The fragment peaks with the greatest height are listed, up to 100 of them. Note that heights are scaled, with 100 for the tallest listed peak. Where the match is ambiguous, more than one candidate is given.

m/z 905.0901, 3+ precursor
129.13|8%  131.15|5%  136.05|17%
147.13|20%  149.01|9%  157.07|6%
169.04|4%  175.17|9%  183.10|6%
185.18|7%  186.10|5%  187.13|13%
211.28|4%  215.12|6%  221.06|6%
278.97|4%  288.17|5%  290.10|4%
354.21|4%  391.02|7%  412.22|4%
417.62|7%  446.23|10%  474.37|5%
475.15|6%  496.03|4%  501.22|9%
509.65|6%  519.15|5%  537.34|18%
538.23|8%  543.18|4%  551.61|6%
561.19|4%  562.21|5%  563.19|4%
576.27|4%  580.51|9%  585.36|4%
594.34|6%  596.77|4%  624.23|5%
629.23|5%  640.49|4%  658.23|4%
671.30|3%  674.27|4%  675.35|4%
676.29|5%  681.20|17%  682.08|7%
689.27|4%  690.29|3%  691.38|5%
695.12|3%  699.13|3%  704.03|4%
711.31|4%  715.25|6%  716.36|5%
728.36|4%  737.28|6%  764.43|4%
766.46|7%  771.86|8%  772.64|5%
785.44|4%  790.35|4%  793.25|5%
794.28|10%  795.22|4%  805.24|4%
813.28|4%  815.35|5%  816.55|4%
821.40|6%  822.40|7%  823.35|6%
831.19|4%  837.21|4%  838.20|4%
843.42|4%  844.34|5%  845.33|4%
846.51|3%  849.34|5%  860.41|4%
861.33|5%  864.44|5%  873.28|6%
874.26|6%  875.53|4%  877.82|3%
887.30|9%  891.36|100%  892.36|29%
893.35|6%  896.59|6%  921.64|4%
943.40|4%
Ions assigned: y1 +R 175.17; y2 +D 290.10; y4 +SC(+57.02) 537.34; y5 +S 624.23; y6 +G 681.20; y7 +L 794.28; y8 +P 891.36; y8^2+ 446.23; b2 +DV 215.12; b5 +EKW 658.23; b6 +G 715.25; a2 187.13; Y immonium 136.05; y4 iso1 538.23; y6 iso1 682.08; y7 iso1 795.22; y8 iso1 892.36
Peptide: DVEKWGPFDLVYGSTQPLGSSC(+57.02)DR [99%]
PTMs: carbamidomethylation on C22; Calculated monoisotopic mass: 2712.2490 Da; Precursor error: -0.2 ppm; Explained intensity: 38%; Bonds covered: 10 of 23; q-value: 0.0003; Measured neutral mass: 2712.248 Da

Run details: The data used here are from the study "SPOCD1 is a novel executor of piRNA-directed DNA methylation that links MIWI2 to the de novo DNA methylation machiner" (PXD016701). The sample under study is from Mus musculus. Protein digestion was performed with trypsin. The peptide ions were fragmented by HCD; the mass spectrometer was Orbitrap Fusion Lumos. The fragment scans are low resolution (about ±0.5 m/z).